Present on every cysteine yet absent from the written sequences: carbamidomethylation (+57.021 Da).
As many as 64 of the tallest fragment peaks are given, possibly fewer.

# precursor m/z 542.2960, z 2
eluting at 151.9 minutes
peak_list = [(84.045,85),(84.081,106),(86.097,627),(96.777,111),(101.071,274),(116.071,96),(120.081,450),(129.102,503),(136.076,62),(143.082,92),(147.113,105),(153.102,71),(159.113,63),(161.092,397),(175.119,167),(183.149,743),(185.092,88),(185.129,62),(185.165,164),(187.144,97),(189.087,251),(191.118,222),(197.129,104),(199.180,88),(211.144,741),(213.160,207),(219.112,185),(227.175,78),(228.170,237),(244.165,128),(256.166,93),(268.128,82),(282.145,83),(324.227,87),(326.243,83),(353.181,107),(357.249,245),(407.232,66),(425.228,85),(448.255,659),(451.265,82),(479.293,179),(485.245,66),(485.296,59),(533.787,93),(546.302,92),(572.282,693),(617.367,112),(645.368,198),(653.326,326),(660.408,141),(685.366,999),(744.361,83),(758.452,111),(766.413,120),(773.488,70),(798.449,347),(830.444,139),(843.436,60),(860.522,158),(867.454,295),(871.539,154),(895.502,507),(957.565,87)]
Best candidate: TSPLISFYR [confident]
Mods: none | Calculated monoisotopic mass: 1082.5760 Da | Backbone bonds with an ion: 6 of 8 | Neutral mass: 1082.577 Da
Matched peaks: y1+ at 175.119, y3+ at 485.245, y4+ at 572.282, y5+ at 685.366, y6+ at 798.449, y7+ at 895.502, y7++ at 448.255, b2+ at 189.087, b3-H2O+ at 268.128, a2+ at 161.092, p-NH3++ at 533.787, int PL-CO at 183.149, int SP at 185.092, int LI-CO at 199.180, int PL at 211.144, int LI at 227.175, int PLI at 324.227, Imm-L/I at 86.097, Imm-F at 120.081, Imm-Y at 136.076

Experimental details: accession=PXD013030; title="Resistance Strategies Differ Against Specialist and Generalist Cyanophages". Experimental condition: organism: Synechococcus; treatment: cyanophage infection. The peptides result from digestion with trypsin. How were the spectra acquired? On Q Exactive, using HCD.